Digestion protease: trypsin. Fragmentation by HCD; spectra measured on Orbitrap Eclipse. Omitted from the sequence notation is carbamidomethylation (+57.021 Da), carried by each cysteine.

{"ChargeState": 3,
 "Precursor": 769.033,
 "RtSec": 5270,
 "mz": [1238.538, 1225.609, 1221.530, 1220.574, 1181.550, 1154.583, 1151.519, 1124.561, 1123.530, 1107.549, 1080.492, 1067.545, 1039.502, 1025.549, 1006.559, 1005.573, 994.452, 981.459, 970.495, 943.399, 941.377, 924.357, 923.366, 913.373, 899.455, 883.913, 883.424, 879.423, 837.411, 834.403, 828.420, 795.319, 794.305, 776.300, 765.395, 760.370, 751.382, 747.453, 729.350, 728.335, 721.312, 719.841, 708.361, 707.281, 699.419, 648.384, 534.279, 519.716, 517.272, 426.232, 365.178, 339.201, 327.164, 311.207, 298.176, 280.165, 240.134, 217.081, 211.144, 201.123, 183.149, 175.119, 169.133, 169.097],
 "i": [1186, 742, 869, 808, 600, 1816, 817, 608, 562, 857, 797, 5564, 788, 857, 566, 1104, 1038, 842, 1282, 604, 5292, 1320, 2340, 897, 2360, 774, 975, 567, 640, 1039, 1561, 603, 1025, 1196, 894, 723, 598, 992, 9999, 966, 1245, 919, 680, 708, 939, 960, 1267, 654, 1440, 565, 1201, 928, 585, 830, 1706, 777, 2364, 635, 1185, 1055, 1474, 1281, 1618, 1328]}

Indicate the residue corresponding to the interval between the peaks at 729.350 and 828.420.
Here the gap is 99.070, a match for valine (V) with its residue mass of 99.068.

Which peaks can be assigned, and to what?
175.119 y1, 517.272 y4, 729.350 y6, 365.178 y6^2+, 828.420 y7, 899.455 y8, 970.495 y9, 1067.545 y10, 534.279 y10^2+, 1154.583 y11, 707.281 b5, 794.305 b6, 941.377 b7, 519.716 b8^2+, 1151.519 b9, 1238.538 b10, 837.411 b15^2+, 776.300 b6-H2O, 923.366 b7-H2O, 924.357 b7-NH3, 1221.530 b10-NH3, 169.097 int(PA), 183.149 int(PL-CO), 201.123 int(LS), 211.144 int(PL), 217.081 int(ES), 240.134 int(PAA), 280.165 int(PLS-H2O), 298.176 int(PLS), 327.164 int(SPAA), 339.201 int(PAAV)

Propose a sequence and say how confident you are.
1. HNYYESFPLSPAAVPDNVER | 0.99

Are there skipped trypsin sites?
None.

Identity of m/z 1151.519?
The m/z 1151.519 peak is b9, meaning the first 9 residues (HNYYESFPL), charge 1+.

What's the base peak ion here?
Ion y6 is the peak at m/z 729.350: the last 6 residues (PDNVER), charge 1+.